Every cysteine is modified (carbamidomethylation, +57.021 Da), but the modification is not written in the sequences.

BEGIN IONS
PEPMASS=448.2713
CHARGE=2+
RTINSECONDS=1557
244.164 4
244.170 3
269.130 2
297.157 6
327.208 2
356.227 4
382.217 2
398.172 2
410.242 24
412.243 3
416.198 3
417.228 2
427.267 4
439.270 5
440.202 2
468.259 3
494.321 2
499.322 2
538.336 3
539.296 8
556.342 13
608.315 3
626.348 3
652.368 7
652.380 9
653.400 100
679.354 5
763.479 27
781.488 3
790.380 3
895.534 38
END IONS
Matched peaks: 244.16 = y2 | 499.32 = y5 | 556.34 = y6 | 653.40 = y7 | 327.21 = y7++ | 781.49 = y8 | 468.26 = b6 | 539.30 = b7 | 652.38 = b8 | 439.27 = prec-H2O++ | 895.53 = prec | 297.16 = int PGAA | 410.24 = int PGAAL
Candidate peptides:
- GGKPGAALPK: 0.99
Calculated mass: 894.5287 Da | Matched intensity: 72% | Bond coverage: 7 of 9 | Observed mass: 894.528 Da

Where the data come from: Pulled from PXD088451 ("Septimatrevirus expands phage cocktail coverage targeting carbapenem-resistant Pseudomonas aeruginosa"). Proteins extracted in SDT buffer at 95°C, FASP digestion with trypsin, peptides extracted with formic acid/acetonitrile into PEG-preloaded vials; nanoLC (RSLC, 2-column, 108 min) DDA on timsTOF HT. Protein cleavage by trypsin. Mass spectrometer: timsTOF HT.